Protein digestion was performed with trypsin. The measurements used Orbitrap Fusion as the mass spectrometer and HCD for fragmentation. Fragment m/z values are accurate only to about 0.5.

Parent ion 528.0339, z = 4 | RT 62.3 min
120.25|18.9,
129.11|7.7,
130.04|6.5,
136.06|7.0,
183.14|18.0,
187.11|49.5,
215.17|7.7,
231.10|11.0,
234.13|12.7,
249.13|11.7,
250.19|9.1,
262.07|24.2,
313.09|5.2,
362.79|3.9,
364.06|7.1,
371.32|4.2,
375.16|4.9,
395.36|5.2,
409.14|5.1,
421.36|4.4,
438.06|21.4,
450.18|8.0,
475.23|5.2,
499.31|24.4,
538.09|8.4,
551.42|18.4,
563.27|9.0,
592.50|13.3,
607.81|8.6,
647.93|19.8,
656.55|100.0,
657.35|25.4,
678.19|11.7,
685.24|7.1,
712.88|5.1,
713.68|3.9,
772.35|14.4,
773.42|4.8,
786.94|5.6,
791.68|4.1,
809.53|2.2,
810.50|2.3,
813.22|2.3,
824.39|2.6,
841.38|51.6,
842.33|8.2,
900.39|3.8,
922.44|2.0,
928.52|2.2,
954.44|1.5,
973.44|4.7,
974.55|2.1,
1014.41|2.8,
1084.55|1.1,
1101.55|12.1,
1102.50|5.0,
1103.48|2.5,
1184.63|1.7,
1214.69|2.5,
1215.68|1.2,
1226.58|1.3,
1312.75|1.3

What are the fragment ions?
499.31	y4+
657.35	y6+ +SA
772.35	y7+ +D
900.39	y8+ +K
1014.41	y9+ +N
1101.55	y10+ +S
551.42	y10++
1214.69	y11+ +L
607.81	y11++
656.55	y12++ +P
438.06	y12+++
712.88	y13++ +L
786.94	y14++ +F
538.09	b4+
685.24	b5+ +F
129.11	y1-H2O+
249.13	a2+
773.42	y7+ M+1
1102.50	y10+ M+1
1215.68	y11+ M+1

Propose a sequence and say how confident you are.
EFFNFLPLSNKDSAPVRK [0.99]

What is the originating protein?
Propionyl-CoA carboxylase beta chain, mitochondrial (XELAEV_18027978mg, A0A974CYU0), residues 275 to 292.